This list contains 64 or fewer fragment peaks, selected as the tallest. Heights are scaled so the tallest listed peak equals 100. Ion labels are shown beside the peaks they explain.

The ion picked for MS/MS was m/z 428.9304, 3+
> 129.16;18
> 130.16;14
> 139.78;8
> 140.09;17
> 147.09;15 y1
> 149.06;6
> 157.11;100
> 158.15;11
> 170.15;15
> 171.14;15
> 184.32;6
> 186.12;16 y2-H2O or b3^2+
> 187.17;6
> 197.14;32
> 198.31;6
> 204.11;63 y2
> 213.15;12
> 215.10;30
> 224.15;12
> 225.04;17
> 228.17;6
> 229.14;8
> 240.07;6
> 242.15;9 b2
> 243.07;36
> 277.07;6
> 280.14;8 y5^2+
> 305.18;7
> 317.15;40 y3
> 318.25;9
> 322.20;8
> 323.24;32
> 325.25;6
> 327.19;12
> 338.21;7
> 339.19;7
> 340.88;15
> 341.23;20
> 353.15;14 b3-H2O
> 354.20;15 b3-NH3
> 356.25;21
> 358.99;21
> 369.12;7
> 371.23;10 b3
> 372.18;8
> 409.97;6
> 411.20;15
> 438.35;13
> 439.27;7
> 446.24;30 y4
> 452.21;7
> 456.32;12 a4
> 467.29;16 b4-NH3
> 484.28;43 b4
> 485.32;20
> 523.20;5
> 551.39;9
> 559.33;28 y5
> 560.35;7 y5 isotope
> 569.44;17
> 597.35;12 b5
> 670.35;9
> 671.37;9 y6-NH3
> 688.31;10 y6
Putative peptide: KIELLEIELGK 0.99
PTMs: none | Chemical formula: C59H105N13O18 | Monoisotopic mass: 1283.7701 Da | Cleavages seen: 9 of 10 | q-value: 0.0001 | Taxon: Trichodesmium erythraeum | Neutral mass: 1283.769 Da

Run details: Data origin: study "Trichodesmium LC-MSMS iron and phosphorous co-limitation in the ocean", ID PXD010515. Source species: Trichodesmium erythraeum IMS101. Recorded for this sample: strain: IMS101. Digestion was done with trypsin. The instrument in this experiment was Orbitrap Fusion. MS2 resolution: low (0.5 m/z tolerance).